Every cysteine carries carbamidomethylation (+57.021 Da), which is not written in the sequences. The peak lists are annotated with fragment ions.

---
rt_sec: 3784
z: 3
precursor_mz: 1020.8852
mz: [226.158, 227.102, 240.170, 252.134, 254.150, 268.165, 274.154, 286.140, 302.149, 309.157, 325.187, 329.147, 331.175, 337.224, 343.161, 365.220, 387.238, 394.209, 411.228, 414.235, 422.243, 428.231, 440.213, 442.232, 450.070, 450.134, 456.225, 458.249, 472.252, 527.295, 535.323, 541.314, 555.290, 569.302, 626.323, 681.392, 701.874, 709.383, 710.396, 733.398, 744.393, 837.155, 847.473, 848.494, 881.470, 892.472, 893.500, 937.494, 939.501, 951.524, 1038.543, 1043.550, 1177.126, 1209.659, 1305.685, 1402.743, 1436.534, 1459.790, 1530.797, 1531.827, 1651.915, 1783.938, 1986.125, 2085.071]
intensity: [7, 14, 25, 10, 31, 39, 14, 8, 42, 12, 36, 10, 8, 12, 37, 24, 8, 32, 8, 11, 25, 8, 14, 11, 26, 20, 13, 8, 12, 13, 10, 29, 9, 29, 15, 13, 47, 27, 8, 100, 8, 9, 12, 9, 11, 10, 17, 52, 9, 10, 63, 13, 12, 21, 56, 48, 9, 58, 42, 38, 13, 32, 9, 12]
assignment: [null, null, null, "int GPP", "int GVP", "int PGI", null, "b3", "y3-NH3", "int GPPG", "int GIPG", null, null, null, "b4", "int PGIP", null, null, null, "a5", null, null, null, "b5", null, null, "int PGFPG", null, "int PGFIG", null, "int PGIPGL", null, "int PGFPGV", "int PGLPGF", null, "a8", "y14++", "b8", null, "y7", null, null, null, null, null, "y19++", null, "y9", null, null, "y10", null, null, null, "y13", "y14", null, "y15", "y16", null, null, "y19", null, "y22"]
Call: GDIGVPGIPGLPGFPGVAGPPGITGFPGFIGSR - high, 90%
Share of listed intensity explained: 64%
Protein: Collagen alpha-2(IV) chain (COL4A2, P08572)
Species: Homo sapiens

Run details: Taxon: Homo sapiens. Sample conditions: health: Merkel cell carcinoma; material: extracellular vesicles (exosomes) from cell culture; strain: MCC13. Peptides were produced with trypsin as the protease. Fragmentation: HCD.